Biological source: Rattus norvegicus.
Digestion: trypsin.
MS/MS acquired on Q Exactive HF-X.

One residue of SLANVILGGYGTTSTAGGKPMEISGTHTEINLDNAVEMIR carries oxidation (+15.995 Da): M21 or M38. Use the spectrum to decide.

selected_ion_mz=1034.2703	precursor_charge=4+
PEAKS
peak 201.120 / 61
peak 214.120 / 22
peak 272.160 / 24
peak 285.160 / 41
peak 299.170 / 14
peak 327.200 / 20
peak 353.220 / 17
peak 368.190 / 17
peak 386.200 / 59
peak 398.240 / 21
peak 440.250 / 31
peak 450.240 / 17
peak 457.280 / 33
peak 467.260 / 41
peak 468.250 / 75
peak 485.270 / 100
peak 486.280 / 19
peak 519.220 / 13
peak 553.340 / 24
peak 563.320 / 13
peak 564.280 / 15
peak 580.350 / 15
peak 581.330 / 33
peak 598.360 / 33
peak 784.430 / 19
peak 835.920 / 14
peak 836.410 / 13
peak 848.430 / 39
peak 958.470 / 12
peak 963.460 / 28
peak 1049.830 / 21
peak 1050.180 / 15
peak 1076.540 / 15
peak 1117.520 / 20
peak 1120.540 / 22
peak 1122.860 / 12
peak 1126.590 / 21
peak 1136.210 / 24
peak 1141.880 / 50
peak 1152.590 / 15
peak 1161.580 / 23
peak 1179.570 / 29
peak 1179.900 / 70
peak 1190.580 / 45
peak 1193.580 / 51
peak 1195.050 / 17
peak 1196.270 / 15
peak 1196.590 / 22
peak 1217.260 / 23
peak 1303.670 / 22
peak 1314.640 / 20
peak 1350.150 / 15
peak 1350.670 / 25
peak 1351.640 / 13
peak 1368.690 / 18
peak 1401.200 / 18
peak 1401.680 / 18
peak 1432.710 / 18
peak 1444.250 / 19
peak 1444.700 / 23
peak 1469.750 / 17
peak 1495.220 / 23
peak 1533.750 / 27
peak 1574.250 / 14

The site that agrees with y7+ at 848.430, y8+ at 963.460 and y10+ at 1190.580 is M38 and not M21. M38 is the site: SLANVILGGYGTTSTAGGKPMEISGTHTEINLDNAVEM[Oxidation]IR.

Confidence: high
What each peak is:
b2+ 201.12
NV internal 214.12
b3+ 272.16
LAN internal 299.17
NVI internal 327.20
b4-H2O+ 368.19
b4+ 386.20
LANV internal 398.24
a5+ 457.28
b5-H2O+ 467.26
b5-NH3+ 468.25
b5+ 485.27
y4+ 564.28
b6-H2O+ 580.35
b6-NH3+ 581.33
b6+ 598.36
y7-CH4SO+ 784.43
y14++ 835.92
y7+ 848.43
y17++ 958.47
y8+ 963.46
y9+ 1076.54
y32+++ 1122.86
y10-CH4SO+ 1126.59
y33+++ 1141.88
y21-CH4SO++ 1161.58
y34+++ 1179.57
y34+++ M+1 1179.90
y10+ 1190.58
y21++ 1193.58
y35+++ 1217.26
y11+ 1303.67
y24++ 1314.64
y25++ 1350.15
y12+ 1432.71
y13-CH4SO+ 1469.75
y13+ 1533.75